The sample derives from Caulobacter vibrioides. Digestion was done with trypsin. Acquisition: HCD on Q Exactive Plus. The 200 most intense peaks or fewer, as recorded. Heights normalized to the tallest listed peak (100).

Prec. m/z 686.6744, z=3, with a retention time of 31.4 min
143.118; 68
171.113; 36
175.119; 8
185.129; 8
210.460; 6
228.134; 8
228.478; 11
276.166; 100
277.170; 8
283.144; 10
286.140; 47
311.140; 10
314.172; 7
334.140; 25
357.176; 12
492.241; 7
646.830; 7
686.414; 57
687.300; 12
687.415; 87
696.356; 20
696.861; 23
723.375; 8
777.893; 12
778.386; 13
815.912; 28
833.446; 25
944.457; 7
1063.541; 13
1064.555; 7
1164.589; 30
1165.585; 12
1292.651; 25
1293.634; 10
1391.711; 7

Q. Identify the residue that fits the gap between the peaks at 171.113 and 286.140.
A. The gap amounts to 115.027; the matching residue is aspartate (D) at residue mass 115.027.

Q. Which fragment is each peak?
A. y1 = 175.119 | y2 = 276.166 | y4 = 492.241 | y8 = 833.446 | y10 = 1063.541 | y11 = 1164.589 | y12 = 1292.651 | y12²⁺ = 646.830 | y13 = 1391.711 | y13²⁺ = 696.356 | y14²⁺ = 777.893 | y17²⁺ = 944.457 | b2 = 171.113 | b3 = 286.140 | b4 = 357.176 | a2 = 143.118 | internal VQ = 228.134 | internal FY-CO = 283.144 | internal FY = 311.140 | internal DAF = 334.140 | y2 iso1 = 277.170 | y13²⁺ iso1 = 696.861 | y11 iso1 = 1165.585

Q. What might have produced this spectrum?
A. AVDAFYVQTTEGGKVTDTR
Confidence: 0.99

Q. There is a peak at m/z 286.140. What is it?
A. The annotation at m/z 286.140 is b3, which stands for the first 3 residues (AVD), charge 1+.